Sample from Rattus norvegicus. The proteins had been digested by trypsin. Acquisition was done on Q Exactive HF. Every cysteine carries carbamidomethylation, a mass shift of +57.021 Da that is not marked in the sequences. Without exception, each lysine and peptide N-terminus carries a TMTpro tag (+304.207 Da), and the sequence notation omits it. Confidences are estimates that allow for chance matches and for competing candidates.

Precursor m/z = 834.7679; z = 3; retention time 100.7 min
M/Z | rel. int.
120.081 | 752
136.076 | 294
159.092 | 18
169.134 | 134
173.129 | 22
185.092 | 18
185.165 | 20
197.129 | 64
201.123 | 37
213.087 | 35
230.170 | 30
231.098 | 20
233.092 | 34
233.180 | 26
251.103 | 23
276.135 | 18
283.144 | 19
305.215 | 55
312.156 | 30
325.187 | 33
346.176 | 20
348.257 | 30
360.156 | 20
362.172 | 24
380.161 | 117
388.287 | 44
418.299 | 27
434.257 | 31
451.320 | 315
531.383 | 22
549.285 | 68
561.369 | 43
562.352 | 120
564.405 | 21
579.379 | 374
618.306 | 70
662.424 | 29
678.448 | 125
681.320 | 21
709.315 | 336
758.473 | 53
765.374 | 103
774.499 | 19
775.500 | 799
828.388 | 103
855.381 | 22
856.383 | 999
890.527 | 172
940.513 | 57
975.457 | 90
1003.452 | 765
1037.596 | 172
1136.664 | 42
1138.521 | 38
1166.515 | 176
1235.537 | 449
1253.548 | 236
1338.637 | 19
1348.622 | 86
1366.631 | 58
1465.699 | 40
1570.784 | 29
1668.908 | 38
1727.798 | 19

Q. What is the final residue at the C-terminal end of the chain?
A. Residue: lysine (K).

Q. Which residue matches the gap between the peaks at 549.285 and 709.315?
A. Gap of 160.030 observed, consistent with residue mass 160.031 for cysteine (C) with carbamidomethylation.

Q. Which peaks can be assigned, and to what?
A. 451.320 [y(1)+], 579.379 [y(2)+], 678.448 [y(3)+], 775.500 [y(4)+], 890.527 [y(5)+], 1037.596 [y(6)+], 1136.664 [y(7)+], 434.257 [b(1)+], 549.285 [b(2)+], 709.315 [b(3)+], 856.383 [b(4)+], 1003.452 [b(5)+], 1166.515 [b(6)+], 1253.548 [b(7)+], 1366.631 [b(8)+], 1465.699 [b(9)+], 1727.798 [b(11)+], 561.369 [y(2)-H2O+], 562.352 [y(2)-NH3+], 758.473 [y(4)-NH3+], 1235.537 [b(7)-H2O+], 1348.622 [b(8)-H2O+], 681.320 [a(3)+], 828.388 [a(4)+], 975.457 [a(5)+], 1138.521 [a(6)+], 1338.637 [a(8)+], 169.134 [int PV-CO], 173.129 [int SL-CO], 185.092 [int DP-CO], 197.129 [int PV], 201.123 [int SL], 213.087 [int DP], 233.092 [int YS-H2O], 251.103 [int YS], 312.156 [int DPV], 325.187 [int PVQ], 360.156 [int FDP], 362.172 [int VFD], 120.081 [imm F], 136.076 [imm Y], 305.215 [cleaved tag]

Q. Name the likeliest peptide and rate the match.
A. {"EDCFFYSLVFDPVQK": 0.99}